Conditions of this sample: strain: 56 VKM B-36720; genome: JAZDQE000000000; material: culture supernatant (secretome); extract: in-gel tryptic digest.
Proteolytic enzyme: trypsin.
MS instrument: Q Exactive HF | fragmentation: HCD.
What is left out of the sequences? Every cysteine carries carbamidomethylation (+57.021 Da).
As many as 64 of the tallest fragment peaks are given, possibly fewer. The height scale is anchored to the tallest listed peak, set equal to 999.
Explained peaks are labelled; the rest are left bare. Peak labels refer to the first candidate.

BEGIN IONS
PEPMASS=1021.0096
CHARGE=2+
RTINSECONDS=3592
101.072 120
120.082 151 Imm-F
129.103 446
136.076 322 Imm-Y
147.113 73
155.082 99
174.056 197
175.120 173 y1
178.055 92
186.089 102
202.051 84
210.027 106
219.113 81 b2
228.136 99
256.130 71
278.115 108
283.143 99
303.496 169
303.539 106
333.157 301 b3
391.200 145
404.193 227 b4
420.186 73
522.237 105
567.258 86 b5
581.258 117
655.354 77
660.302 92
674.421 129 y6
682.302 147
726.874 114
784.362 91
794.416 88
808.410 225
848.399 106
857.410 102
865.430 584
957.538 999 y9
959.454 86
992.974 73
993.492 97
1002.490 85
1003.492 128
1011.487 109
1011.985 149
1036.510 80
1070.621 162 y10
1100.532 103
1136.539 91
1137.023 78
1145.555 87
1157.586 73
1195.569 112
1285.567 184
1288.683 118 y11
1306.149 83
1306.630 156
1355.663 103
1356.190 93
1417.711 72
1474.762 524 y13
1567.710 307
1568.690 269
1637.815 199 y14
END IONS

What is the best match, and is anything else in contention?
{"AFNAYGEW[+31.9898]LPADTLTAIR": "90%"}